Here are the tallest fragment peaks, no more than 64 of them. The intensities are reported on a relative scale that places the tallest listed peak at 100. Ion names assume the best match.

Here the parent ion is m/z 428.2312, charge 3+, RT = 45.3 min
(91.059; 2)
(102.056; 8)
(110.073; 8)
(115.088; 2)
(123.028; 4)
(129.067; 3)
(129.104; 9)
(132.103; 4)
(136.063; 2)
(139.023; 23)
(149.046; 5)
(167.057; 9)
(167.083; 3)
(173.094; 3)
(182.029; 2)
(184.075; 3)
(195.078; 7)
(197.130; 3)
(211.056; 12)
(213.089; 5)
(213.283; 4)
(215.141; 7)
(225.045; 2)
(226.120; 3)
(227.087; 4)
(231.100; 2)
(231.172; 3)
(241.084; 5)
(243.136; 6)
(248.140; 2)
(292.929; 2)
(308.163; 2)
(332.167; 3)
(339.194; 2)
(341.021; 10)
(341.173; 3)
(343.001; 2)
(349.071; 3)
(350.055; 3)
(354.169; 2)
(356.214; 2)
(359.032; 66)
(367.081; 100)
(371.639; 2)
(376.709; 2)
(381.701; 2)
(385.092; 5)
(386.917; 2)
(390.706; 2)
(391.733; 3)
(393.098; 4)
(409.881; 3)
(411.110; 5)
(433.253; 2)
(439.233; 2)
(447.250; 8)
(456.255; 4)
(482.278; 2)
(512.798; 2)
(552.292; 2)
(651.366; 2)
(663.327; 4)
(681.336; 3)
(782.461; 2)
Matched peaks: a1+ 102.056 | Imm-H 110.073 | y1+ 132.103 | a2+ 231.100 | y2+ 231.172 | b2-H2O+ 241.084 | b3-H2O+ 354.169 | y6++ 356.214 | y7++ 391.733 | y8-H2O++ 447.250 | y8++ 456.255 | y4+ 482.278 | y9++ 512.798 | y7+ 782.461
Top hit: EEIEATKNHVL
Match probability: 90%
Not ruled out: n/a
Modifications: none | Chemical formula: C55H91N15O20 | Precursor error: +11.9 ppm | Matched intensity: 13% | Bonds covered: 7 of 10 | Source protein: Large ribosomal subunit protein mL37 (MRPL37, Q9BZE1) | Location: 243-253

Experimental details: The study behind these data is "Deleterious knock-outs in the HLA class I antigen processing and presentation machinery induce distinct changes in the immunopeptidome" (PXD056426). The sample was prepared from Homo sapiens. HLA-I complexes immunoprecipitated with cross-linked W6/32 antibody from 10^8 cells, C18 desalting, iRT spike-in; Easy-nLC 1200 with 450 mm C18 column, 120 min gradient, Q Exactive HF-X, DDA Top20 and DIA. The sample: strain: HAP1; material: cultured cells; extract: HLA class I immunopeptides (W6/32 immunoprecipitation). Protease: none. Precursors were fragmented using HCD.